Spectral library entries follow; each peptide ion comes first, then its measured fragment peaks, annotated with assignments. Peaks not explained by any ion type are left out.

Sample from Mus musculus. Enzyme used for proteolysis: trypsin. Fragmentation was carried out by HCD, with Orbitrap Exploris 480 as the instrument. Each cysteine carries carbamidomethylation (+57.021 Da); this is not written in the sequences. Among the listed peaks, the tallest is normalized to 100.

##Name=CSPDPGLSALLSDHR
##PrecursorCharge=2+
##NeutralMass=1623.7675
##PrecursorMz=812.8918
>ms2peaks
(110.0711 5) [imm(H)]
(133.0433 5) [a1+]
(155.0815 11) [int PG]
(175.1190 15) [y1+]
(185.0925 7) [int SP]
(213.0868 23) [int PD]
(220.0751 36) [a2+]
(230.0595 5) [b2-H2O+]
(248.0700 45) [b2+]
(268.1654 9) [int PGL]
(270.1092 3) [int DPG]
(294.1683 3) [y2-H2O+]
(300.1199 6) [int SPD]
(312.1780 86) [y2+]
(327.1115 4) [b3-H2O+]
(355.1987 6) [int PGLS]
(367.1596 8) [int PDPG]
(426.2340 5) [int PGLSA]
(427.2059 3) [y3+]
(442.1393 4) [b4-H2O+]
(460.1490 9) [b4+]
(480.2467 6) [int PDPGL]
(506.2817 3) [y9++]
(514.2366 16) [y4+]
(534.7930 4) [y10++]
(539.3196 5) [int PGLSAL]
(567.2793 5) [int PDPGLS]
(574.3122 7) [y11-H2O++]
(583.3199 73) [y11++]
(627.3213 19) [y5+]
(640.8379 3) [y12++]
(689.3602 12) [y13++]
(727.3049 5) [b7+]
(740.4076 18) [y6+]
(898.4744 53) [y8+]
(1011.5601 10) [y9+]
(1068.5762 17) [y10+]
(1147.6194 5) [y11-H2O+]
(1165.6332 100) [y11+]
(1280.6545 8) [y12+]
(1377.7159 15) [y13+]
END
Certainty: secure

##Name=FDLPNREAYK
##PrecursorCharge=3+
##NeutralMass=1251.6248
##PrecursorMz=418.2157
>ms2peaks
(120.0808 100) [imm(F)]
(129.1024 13) [y1-H2O+]
(130.0862 13) [y1-NH3+]
(136.0758 13) [imm(Y)]
(147.1128 15) [y1+]
(201.1233 23) [int DL-CO]
(229.1188 2) [int DL]
(235.1073 9) [a2+]
(263.1019 6) [b2+]
(310.1773 4) [y2+]
(368.2050 2) [int PNR]
(381.2139 2) [y3+]
(430.2301 2) [y7-H2O++]
(430.7201 2) [y7-NH3++]
(439.2297 31) [y7++]
(495.7718 5) [y8++]
(497.2494 2) [int PNRE]
(553.2858 3) [y9++]
(553.7861 3) [y9++ 13C]
(568.2839 8) [int PNREA]
(666.3519 1) [y5+]
(731.3475 8) [int PNREAY]
(780.4058 5) [y6+]
(859.4401 2) [y7-H2O+]
(860.4344 2) [y7-NH3+]
(877.4542 20) [y7+]
END
Certainty: secure

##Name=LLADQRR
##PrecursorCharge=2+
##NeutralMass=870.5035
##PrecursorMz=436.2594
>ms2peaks
(112.0866 23) [imm(R-NH3)]
(158.0918 8) [y1-NH3+]
(175.1189 77) [y1+]
(199.1804 100) [a2+]
(227.1759 35) [b2+]
(287.6582 11) [y4++]
(323.1736 19) [y5++]
(379.7174 60) [y6++]
(427.7492 9) [parent-NH3++]
(442.2525 24) [y3-NH3+]
(459.2809 19) [y3+]
(471.2330 12) [int ADQR]
(557.2827 20) [y4-NH3+]
(574.3016 6) [y4+]
(627.3281 19) [y5-H2O+]
(628.3171 93) [y5-NH3+]
(645.3449 24) [y5+]
(697.4012 10) [b6+]
(741.4030 42) [y6-NH3+]
END
Certainty: secure

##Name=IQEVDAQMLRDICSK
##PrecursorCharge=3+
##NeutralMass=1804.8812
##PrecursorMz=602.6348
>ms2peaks
(101.0713 20) [imm(Q)]
(102.0553 12) [imm(E)]
(129.1023 54) [y1-H2O+]
(130.0865 21) [y1-NH3+]
(133.0429 20) [imm(C(cam))]
(147.1126 41) [y1+]
(201.1235 58) [int EV-CO]
(211.1079 25) [int EV-H2O]
(215.1026 19) [int VD]
(216.1352 12) [y2-H2O+]
(225.1230 42) [b2-NH3+]
(229.1175 10) [int EV]
(230.1138 17) [int QE-CO]
(234.1444 74) [y2+]
(240.0976 17) [int QE-H2O]
(242.1498 71) [b2+]
(258.1075 25) [int QE]
(315.1307 17) [int DAQ]
(326.1352 18) [int EVD-H2O]
(344.1478 12) [int EVD]
(371.1922 16) [b3+]
(376.1658 10) [y3-H2O+]
(394.1739 51) [y3+]
(507.2599 31) [y4+]
(511.7607 14) [y8++]
(575.7899 23) [y9++]
(611.3069 89) [y10++]
(622.2879 12) [y5+]
(641.3171 10) [b11-H2O++]
(660.3129 15) [y11-NH3++]
(668.8218 100) [y11++]
(718.3519 66) [y12++]
(773.8718 28) [y13-H2O++]
(778.3884 21) [y6+]
(782.8803 96) [y13++]
(830.3832 16) [b14++]
(837.9012 13) [y14-H2O++]
(838.4005 65) [y14-NH3++]
(846.8965 17) [y14++]
(891.4689 36) [y7+]
(1005.4860 10) [y8-NH3+]
(1022.5134 48) [y8+]
(1133.5559 18) [y9-NH3+]
(1150.5684 25) [y9+]
(1221.6010 25) [y10+]
(1336.6245 35) [y11+]
END
Certainty: secure

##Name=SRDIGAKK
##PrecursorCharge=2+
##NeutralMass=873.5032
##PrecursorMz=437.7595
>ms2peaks
(101.1074 4) [imm(K)]
(129.1022 100) [y1-H2O+]
(130.0863 36) [y1-NH3+]
(147.1129 42) [y1+]
(171.1112 1) [int IG]
(200.1394 3) [int AK]
(227.1136 6) [b2-NH3+]
(244.1408 4) [b2+]
(257.1974 2) [y2-H2O+]
(275.2060 7) [y2+]
(342.1422 7) [b3-NH3+]
(355.7000 2) [b7-H2O++]
(359.1667 13) [b3+]
(403.2621 2) [y4+]
(428.7575 9) [parent-H2O++]
(429.2496 9) [parent-NH3++]
(455.2231 2) [b4-NH3+]
(472.2512 3) [b4+]
(501.2762 2) [a5+]
(512.2438 3) [b5-NH3+]
(516.3505 3) [y5+]
(529.2726 12) [b5+]
(572.3153 38) [a6+]
(583.2830 2) [b6-NH3+]
(600.3104 42) [b6+]
(631.3746 3) [y6+]
(728.4050 59) [b7+]
END
Certainty: secure